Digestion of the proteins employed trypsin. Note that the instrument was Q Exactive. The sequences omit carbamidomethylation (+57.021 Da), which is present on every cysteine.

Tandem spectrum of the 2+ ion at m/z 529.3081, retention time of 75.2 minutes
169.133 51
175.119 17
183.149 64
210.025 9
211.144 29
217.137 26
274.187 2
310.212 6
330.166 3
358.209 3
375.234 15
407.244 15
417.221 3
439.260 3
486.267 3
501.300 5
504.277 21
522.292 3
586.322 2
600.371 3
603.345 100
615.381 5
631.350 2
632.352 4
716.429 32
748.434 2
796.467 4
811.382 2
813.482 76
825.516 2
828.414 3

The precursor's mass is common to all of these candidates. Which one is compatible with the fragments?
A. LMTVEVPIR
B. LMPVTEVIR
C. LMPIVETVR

Answer: C (LMPIVETVR). The matched b and y ions number 3 for A, 4 for B and 8 for C.

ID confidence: 0.99
Peak labels: 175.119 (y1), 274.187 (y2), 375.234 (y3), 504.277 (y4), 603.345 (y5), 716.429 (y6), 813.482 (y7), 407.244 (y7 2+), 358.209 (y3-NH3), 486.267 (y4-H2O), 586.322 (y5-NH3), 217.137 (a2), 183.149 (internal-PI-CO), 211.144 (internal-PI), 310.212 (internal-PIV), 330.166 (internal-VET)